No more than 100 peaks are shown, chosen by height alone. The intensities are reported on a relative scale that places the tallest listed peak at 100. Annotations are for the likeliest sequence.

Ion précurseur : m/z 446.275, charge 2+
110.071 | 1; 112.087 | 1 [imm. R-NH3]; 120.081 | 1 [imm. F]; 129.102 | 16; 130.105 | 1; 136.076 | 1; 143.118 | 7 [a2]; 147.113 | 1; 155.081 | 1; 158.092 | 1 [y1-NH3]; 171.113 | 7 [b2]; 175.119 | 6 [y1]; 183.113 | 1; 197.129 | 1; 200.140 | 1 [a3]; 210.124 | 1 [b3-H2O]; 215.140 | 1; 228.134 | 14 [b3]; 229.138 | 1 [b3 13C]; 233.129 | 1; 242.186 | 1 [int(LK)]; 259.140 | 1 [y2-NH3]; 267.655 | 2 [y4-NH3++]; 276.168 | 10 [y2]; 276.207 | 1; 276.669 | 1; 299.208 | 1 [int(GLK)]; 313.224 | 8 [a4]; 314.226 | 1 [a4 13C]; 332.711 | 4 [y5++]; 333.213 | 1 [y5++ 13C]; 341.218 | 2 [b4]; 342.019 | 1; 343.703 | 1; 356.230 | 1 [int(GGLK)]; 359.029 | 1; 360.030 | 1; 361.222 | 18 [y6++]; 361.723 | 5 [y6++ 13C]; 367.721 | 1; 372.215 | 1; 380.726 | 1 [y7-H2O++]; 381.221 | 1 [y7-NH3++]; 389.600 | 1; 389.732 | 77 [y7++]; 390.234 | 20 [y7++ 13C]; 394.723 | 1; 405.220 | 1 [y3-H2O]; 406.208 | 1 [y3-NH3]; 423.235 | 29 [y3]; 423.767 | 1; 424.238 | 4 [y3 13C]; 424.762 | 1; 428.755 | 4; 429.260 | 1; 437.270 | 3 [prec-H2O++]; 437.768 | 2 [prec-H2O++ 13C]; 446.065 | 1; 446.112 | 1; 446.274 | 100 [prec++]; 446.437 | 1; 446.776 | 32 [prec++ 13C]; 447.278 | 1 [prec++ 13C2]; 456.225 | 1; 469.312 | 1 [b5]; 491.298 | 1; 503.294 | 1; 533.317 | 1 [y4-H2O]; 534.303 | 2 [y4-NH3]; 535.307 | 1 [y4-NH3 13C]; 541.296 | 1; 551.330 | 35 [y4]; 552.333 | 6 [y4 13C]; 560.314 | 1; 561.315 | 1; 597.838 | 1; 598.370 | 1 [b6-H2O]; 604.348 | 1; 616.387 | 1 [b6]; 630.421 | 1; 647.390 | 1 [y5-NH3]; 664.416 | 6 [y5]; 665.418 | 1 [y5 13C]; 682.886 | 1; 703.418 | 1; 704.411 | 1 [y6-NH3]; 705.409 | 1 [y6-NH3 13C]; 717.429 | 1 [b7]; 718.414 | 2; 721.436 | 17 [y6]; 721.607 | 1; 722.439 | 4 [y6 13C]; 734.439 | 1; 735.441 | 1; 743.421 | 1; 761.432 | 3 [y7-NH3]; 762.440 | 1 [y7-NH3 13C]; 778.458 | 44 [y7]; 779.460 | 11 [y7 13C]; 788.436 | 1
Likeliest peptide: LGGLKFTR
Reliability: very high, 99%
Modifications: none; Elemental formula: C41H70N12O10; Calculated mass: 890.5338 Da; Explained intensity: 92%; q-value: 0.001; Source protein: Vitamin B12-dependent ribonucleotide reductase (Amuc_1970, B2UNR7); Taxon: Akkermansia muciniphila; Measured neutral mass: 890.535 Da; Termini: one end was not made by the enzyme; Order not fixed by the main ion series: none

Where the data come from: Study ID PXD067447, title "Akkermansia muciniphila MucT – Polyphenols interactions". Organism of origin: Akkermansia muciniphila ATCC BAA-835. Sample details: strain: MucT (ATCC BAA-835); material: cells; medium: basal medium; treatment: vehicle control; time: 12 h. Enzyme: trypsin. The fragmentation method was HCD, and the measurements were made on Orbitrap Exploris 480.